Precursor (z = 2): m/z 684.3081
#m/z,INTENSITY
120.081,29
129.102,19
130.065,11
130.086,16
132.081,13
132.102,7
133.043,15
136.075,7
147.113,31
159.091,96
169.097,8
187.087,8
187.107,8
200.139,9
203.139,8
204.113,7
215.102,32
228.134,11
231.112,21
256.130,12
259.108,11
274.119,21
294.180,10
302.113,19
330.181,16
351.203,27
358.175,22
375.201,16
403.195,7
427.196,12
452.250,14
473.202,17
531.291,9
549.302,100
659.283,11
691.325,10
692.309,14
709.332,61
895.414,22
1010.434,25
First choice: [-17.0265]-QFVDWC[+57.0215]PTGFK
ID confidence: very strong, 99%
Modified residues: cyclisation to pyroglutamate on the N-terminus and carbamidomethylation on C6
Calculated monoisotopic mass: 1366.6016 Da
Mass error: +0.0 ppm
Share of listed intensity explained: 85%
Assignments:
mz,ion
120.08,imm(F)
129.10,y_1-18
130.09,y_1-17
133.04,imm(C(cam))
147.11,y_1
159.09,imm(W)
187.11,internal VD-28
215.10,internal VD
231.11,a_2
256.13,internal PTG
259.11,b_2
274.12,internal DW-28
294.18,y_2
302.11,internal DW
330.18,a_3
351.20,y_3
358.18,b_3
403.20,internal PTGF
452.25,y_4
473.20,b_4
531.29,y_5-18
549.30,y_5
659.28,b_5
691.33,y_6-18
692.31,y_6-17
709.33,y_6
895.41,y_7
1010.43,y_8

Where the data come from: Biological source: Homo sapiens. Sample details: run type: fraction series; material: post-mortem brain tissue; clinical group: dementia; fraction: ERLIC fraction 06. The experiment used HCD for fragmentation.